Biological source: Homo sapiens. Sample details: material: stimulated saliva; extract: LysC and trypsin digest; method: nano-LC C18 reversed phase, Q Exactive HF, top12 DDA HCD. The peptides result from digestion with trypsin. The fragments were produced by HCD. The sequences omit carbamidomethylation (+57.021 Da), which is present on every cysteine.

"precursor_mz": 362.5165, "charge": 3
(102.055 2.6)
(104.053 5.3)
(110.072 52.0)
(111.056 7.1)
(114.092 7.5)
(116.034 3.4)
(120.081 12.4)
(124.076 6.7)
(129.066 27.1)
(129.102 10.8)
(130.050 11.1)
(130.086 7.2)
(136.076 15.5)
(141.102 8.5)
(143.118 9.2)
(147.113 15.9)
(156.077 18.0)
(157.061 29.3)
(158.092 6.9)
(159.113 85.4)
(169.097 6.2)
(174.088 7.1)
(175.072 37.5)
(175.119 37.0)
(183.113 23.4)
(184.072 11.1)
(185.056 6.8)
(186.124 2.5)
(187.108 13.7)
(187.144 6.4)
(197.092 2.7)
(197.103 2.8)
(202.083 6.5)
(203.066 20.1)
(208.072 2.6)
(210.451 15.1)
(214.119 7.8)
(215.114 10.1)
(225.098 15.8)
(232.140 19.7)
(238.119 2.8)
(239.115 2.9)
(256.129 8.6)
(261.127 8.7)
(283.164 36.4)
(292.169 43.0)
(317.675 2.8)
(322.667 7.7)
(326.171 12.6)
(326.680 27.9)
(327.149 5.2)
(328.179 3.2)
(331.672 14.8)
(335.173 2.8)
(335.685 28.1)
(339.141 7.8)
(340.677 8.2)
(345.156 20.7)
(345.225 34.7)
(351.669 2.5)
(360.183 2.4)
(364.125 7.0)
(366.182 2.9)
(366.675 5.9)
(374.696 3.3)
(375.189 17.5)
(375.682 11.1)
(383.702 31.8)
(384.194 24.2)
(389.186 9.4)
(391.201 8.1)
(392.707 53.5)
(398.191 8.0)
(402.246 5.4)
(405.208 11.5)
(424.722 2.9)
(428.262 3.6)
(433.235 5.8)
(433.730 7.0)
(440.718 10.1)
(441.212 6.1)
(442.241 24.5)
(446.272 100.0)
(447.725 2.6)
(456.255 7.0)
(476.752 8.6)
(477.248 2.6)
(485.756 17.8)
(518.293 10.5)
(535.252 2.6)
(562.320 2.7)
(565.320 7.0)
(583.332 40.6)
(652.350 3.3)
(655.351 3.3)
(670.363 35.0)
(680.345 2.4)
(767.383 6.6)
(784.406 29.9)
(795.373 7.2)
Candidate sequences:
#1 N(deam)SVNSHTIGR - secure, 99%
Modified residues: deamidation on N1
Chemical formula: C43H72N16O17
Theoretical neutral mass: 1084.5261 Da
Mass error: +1.4 ppm
Cleavages seen: 9 of 9
Order not shown by the fragments: none
Peak labels: 175.119: y1 | 232.140: y2 | 345.225: y3 | 446.272: y4 | 583.332: y5 | 292.169: y5^2 | 670.363: y6 | 335.685: y6^2 | 784.406: y7 | 392.707: y7^2 | 442.241: y8^2 | 485.756: y9^2 | 203.066: b2 | 158.092: y1-NH3 | 215.114: y2-NH3 | 428.262: y4-H2O | 565.320: y5-H2O | 283.164: y5-H2O^2 | 652.350: y6-H2O | 326.680: y6-H2O^2 | 767.383: y7-NH3 | 383.702: y7-H2O^2 | 384.194: y7-NH3^2 | 433.235: y8-H2O^2 | 433.730: y8-NH3^2 | 476.752: y9-H2O^2 | 477.248: y9-NH3^2 | 185.056: b2-H2O | 175.072: a2 | 159.113: int SV-CO | 169.097: int SV-H2O | 174.088: int NS-CO | 184.072: int NS-H2O | 186.124: int VN-CO | 187.108: int SV | 197.103: int SH-CO | 202.083: int NS | 214.119: int VN | 225.098: int SH | 239.115: int HT | 339.141: int NSH | 110.072: imm H